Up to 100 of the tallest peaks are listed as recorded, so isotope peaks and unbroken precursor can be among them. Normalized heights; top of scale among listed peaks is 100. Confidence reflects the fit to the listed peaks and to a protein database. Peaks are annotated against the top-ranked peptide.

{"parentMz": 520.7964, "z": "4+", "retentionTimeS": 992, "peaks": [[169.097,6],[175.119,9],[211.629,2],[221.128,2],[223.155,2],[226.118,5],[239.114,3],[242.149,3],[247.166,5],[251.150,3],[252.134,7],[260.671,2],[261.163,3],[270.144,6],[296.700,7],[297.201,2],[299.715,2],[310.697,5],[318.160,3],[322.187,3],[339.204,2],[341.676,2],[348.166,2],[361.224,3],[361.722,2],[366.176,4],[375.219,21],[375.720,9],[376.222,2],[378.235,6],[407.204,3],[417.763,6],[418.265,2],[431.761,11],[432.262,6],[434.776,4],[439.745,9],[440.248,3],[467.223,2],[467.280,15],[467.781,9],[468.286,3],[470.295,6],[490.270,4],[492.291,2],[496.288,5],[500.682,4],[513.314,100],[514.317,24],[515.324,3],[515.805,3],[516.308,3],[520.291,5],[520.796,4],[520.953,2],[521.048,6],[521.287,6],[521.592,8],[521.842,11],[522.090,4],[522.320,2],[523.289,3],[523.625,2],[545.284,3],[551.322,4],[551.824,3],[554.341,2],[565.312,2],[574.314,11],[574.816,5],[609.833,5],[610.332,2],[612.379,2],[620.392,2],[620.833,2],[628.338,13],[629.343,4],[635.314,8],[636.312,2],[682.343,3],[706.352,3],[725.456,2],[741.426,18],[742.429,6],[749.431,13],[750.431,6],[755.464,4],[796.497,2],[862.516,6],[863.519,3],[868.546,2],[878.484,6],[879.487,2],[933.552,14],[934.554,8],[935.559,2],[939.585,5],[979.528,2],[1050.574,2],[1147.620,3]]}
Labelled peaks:
175.119	y1
513.314	y4
628.338	y5
741.426	y6
878.484	y7
439.745	y7(2+)
979.528	y8
490.270	y8(2+)
1050.574	y9
1147.620	y10
574.314	y10(2+)
609.833	y11(2+)
211.629	b3(2+)
261.163	b4(2+)
620.392	b5
310.697	b5(2+)
749.431	b6
375.219	b6(2+)
862.516	b7
431.761	b7(2+)
933.552	b8
467.280	b8(2+)
515.805	b9(2+)
551.322	b10(2+)
523.289	b14(3+)
496.288	y4-NH3
565.312	y10-H2O(2+)
520.796	p(4+)
169.097	internal AP
223.155	internal HL-CO
226.118	internal PQ
239.114	internal TH
242.149	internal QL
251.150	internal HL
252.134	internal PAT-H2O
270.144	internal PAT
339.204	internal PQL
366.176	internal HLD
407.204	internal PATH
467.223	internal THLD
520.291	internal PATHL
635.314	internal PATHLD
375.720	b6(2+) isotope
376.222	b6(2+) 2nd isotope
432.262	b7(2+) isotope
440.248	y7(2+) isotope
467.781	b8(2+) isotope
468.286	b8(2+) 2nd isotope
514.317	y4 isotope
515.324	y4 2nd isotope
516.308	b9(2+) isotope
521.048	p(4+) isotope
523.625	b14(3+) isotope
551.824	b10(2+) isotope
574.816	y10(2+) isotope
610.332	y11(2+) isotope
629.343	y5 isotope
636.312	internal PATHLD isotope
742.429	y6 isotope
750.431	b6 isotope
863.519	b7 isotope
879.487	y7 isotope
934.554	b8 isotope
935.559	b8 2nd isotope
Suggested sequence: HQK(+28.03)VVEIAPATHLDPQLR
Conf.: 90%
Modifications: dimethylation on K3
Formula: C93H154N28O26
Calculated mass: 2079.1589 Da
Explained intensity: 78%
Order taken from the database: H1-K3, P15-L17

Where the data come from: The sample comes from Mus musculus. Experimental condition: strain: C57BL/6; material: liver; health: healthy adult male; extract: tryptic and Lys-C peptides; mix: light and heavy dimethyl-labelled liver digest 1:1. Digestion protease: trypsin. Spectrometer: Q Exactive.